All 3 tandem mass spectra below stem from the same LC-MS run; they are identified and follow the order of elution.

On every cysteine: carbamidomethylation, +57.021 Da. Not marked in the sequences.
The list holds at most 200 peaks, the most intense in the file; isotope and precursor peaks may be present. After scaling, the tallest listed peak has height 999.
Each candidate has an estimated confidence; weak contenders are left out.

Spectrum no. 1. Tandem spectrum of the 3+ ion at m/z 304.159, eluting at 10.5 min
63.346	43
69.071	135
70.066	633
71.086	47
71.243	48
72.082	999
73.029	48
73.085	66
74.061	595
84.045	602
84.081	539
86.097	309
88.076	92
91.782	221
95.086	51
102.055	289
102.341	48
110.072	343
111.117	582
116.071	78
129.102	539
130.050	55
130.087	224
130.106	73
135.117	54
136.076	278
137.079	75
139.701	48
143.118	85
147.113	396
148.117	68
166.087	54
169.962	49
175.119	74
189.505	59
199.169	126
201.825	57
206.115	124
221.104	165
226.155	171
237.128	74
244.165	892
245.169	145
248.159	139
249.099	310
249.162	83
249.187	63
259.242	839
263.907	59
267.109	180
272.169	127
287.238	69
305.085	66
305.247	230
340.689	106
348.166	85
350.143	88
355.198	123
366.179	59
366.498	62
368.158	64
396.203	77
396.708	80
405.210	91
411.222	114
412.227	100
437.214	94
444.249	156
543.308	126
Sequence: TEHVAEPK - 99%
Mods: none | Formula: C39H63N11O14 | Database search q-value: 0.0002 | From protein: Protein MGARP (Mgarp, Q8VI64)
Assigned peaks: y_1 (147.113), y_1(2+) (74.061), y_2 (244.165), y_4 (444.249), y_5 (543.308), y_6(2+) (340.689), y_7(2+) (405.210), b_3 (368.158), y_1-H2O (129.102), y_1-NH3 (130.087), y_2-H2O (226.155), y_3-H2O (355.198), y_7-H2O(2+) (396.203), b_3-H2O (350.143), int(EHV-H2O) (348.166), int(EHV) (366.179), int(EHVA) (437.214), immonium P (70.066), immonium V (72.082), immonium E-H2O (84.045), immonium K-NH3 (84.081), immonium E (102.055), immonium H (110.072), immonium V+i (73.085), y_1-H2O+i (130.106), y_1+i (148.117), y_2+i (245.169)

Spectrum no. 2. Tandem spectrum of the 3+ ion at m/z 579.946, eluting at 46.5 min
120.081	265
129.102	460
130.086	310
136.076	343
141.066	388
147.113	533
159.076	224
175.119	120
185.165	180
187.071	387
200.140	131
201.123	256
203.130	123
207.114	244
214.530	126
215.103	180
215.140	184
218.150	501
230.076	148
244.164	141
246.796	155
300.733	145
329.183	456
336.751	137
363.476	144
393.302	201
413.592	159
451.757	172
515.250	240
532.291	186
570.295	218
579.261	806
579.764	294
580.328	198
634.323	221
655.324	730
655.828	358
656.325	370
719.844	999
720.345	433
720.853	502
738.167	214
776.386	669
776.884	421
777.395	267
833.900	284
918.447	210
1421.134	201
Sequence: ADLEAQRDVTYEEAK - 90%
Mods: none | Formula: C73H116N20O29 | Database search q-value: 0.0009 | From protein: Ras-related protein Rab-14 (Rab14, Q91V41)
Assigned peaks: y_1 (147.113), y_2 (218.150), y_11(2+) (655.324), y_12(2+) (719.844), y_13(2+) (776.386), y_14(2+) (833.900), b_2 (187.071), y_1-H2O (129.102), y_1-NH3 (130.086), y_2-H2O (200.140), y_2-NH3 (201.123), y_3-H2O (329.183), a_2 (159.076), int(DV) (215.103), immonium Y (136.076), y_11(2+)+i (655.828), y_11(2+)+2i (656.325), y_12(2+)+i (720.345), y_12(2+)+2i (720.853), y_13(2+)+i (776.884)

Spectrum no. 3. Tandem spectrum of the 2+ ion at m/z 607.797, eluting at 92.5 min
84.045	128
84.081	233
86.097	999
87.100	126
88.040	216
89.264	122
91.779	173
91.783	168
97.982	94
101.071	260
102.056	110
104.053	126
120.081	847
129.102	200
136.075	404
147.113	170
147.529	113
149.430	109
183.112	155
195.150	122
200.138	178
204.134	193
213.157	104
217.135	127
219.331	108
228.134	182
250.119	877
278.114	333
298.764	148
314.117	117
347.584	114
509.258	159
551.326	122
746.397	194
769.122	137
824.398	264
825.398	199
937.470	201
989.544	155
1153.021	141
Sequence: NYIMDFQVGK - 90%
Mods: none | Formula: C55H83N13O16S | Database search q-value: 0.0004 | From protein: Retinol-binding protein 1 (Rbp1, Q00915)
Assigned peaks: y_1 (147.113), y_2 (204.134), y_7 (824.398), y_8 (937.470), b_2 (278.114), y_1-H2O (129.102), a_2 (250.119), int(QV-CO) (200.138), int(QV) (228.134), immonium Q-NH3 (84.045), immonium K-NH3 (84.081), immonium L/I (86.097), immonium D (88.040), immonium Q (101.071), immonium M (104.053), immonium F (120.081), immonium Y (136.075), immonium L/I+i (87.100), y_7+i (825.398)

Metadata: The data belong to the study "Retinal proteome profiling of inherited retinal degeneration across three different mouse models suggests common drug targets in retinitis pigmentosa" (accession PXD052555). Organism: Mus musculus. Conditions of this sample: material: retina; genotype: Pde6b rd10 homozygous; health: retinitis pigmentosa model; time: postnatal day 38; setting: dark rearing to postnatal day 28, then cyclic light rearing for 9 days; sex: female. Proteolysis was carried out with trypsin. Spectra from Q Exactive, fragmentation method HCD.